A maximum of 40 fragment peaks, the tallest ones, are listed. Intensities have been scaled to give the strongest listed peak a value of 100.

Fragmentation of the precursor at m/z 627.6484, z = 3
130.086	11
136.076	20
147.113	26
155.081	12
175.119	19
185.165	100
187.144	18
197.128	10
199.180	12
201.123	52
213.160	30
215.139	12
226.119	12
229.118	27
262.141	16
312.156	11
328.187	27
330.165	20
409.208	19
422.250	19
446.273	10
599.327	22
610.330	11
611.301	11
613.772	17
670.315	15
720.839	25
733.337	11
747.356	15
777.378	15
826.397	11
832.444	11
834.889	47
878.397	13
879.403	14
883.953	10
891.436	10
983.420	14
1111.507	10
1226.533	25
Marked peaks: 147.113 is y1 +K, 262.141 is y2 +D, 409.208 is y3 +F, 983.420 is y8, 1111.507 is y9 +K, 1226.533 is y10 +D, 613.772 is y10++, 670.315 is y11++ +L, 720.839 is y12++ +T, 777.378 is y13++ +I, 834.889 is y14++ +D, 891.436 is y15++ +I, 213.160 is b2 +VI, 328.187 is b3 +D, 130.086 is y1-NH3, 185.165 is a2, 187.144 is int. IT-CO, 197.128 is int. IT-H2O, 201.123 is int. ID-CO, 215.139 is int. IT, 229.118 is int. ID, 312.156 is int. DIT-H2O, 330.165 is int. DIT
Best match: VIDITLDKDEQAMFDK
How sure: very high
Runners-up: none close
Precursor mass error: -0.2 ppm | Explained intensity: 70% | Precursor neutral mass: 1879.923 Da | Stretches of unproven order: D9-M13

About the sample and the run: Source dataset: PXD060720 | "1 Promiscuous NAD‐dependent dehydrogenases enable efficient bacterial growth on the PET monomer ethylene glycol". Organism of origin: Paracoccus denitrificans SD1. Experimental condition: material: cells. The protease used was trypsin. MS instrument: Orbitrap Exploris 480 | fragmentation: HCD.